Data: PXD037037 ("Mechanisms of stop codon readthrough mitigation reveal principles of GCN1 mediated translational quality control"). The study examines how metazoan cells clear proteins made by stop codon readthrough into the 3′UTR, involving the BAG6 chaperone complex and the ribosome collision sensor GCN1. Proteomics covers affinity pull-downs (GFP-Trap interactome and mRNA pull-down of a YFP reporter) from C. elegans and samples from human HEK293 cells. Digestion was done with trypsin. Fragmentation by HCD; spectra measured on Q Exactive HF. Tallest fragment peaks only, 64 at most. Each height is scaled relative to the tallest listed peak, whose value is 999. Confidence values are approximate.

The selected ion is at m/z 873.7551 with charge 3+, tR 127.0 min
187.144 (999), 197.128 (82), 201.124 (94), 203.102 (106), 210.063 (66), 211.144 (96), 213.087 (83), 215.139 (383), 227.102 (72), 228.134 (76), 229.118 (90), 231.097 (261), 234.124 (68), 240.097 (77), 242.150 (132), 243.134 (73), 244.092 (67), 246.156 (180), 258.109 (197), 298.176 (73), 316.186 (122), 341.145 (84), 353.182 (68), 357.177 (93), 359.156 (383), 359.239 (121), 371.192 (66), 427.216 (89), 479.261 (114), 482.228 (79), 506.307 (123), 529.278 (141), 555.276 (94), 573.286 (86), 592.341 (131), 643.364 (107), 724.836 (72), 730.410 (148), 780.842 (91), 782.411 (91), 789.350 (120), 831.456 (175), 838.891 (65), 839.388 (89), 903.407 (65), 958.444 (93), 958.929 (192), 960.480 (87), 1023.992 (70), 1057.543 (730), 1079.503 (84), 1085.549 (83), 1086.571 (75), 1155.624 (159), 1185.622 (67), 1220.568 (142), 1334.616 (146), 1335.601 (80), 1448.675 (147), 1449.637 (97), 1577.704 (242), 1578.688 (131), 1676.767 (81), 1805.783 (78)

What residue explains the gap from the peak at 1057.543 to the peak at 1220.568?
A gap of 163.025 fits methionine (M) with dioxidation, residue mass 163.030.

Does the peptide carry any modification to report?
Yes. Modification list: dioxidation on M13.

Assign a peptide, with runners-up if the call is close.
  TITEQIQEVENNM[+31.9898]PETSHFLAR (confidence 0.90)

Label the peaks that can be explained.
187.144: a2, 197.128: b2-H2O, 201.124: int. EV-CO, 203.102: int. TE-CO, 213.087: int. TE-H2O, 215.139: b2, 227.102: int. PE, 229.118: int. EV, 231.097: int. TE, 240.097: int. EQ-H2O, 242.150: int. QI, 244.092: int. EN, 246.156: y2, 258.109: int. EQ, 298.176: b3-H2O, 316.186: b3, 341.145: int. TEQ-H2O, 353.182: int. EQI-H2O, 357.177: int. QEV, 359.156: int. TEQ, 359.239: y3, 371.192: int. EQI, 427.216: b4-H2O, 506.307: y4, 529.278: y9^2+, 555.276: b5-H2O, 573.286: b5, 643.364: y5, 724.836: y12^2+, 730.410: y6, 780.842: y13-NH3^2+, 789.350: y13^2+, 831.456: y7, 838.891: y14^2+, 839.388: y14^2+ 13C, 903.407: y15^2+, 958.444: y16-H2O^2+, 958.929: y16-NH3^2+, 960.480: y8, 1023.992: y17^2+, 1057.543: y9, 1079.503: y18-NH3^2+, 1220.568: y10, 1334.616: y11, 1448.675: y12, 1577.704: y13, 1676.767: y14, 1805.783: y15

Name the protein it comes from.
Vitellogenin-2 (vit-2, P05690, Caenorhabditis elegans), residues 338 to 359.

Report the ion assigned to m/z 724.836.
The signal at m/z 724.836 corresponds to y12^2+, namely the last 12 residues (NNMPETSHFLAR), charge 2+.